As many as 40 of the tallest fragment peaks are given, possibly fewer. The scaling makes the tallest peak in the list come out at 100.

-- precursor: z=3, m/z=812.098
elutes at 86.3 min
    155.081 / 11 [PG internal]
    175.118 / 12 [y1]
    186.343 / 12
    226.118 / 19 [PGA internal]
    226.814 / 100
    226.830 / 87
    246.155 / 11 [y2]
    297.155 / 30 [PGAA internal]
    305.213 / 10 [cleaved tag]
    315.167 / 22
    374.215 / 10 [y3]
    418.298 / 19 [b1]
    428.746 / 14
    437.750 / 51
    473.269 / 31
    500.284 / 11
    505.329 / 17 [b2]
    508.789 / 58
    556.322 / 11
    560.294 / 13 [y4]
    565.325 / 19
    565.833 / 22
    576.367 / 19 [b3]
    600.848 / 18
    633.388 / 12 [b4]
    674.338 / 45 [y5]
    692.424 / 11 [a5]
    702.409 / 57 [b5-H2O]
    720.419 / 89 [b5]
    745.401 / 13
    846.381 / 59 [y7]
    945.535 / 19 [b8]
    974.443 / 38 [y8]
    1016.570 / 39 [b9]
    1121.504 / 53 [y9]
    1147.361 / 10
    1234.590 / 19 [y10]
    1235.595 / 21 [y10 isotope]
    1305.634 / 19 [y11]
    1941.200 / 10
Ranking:
#1 [TMTpro]-LSAGSPGAALALFQGDNWQAR (very strong, 99%)
PTMs: a TMTpro tag on the N-terminus
Formula: C102[13C]7H169N29[15N]2O32
Precursor neutral mass: 2433.272 Da

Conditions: The digest was prepared with trypsin. The instrument in this experiment was Orbitrap Fusion Lumos.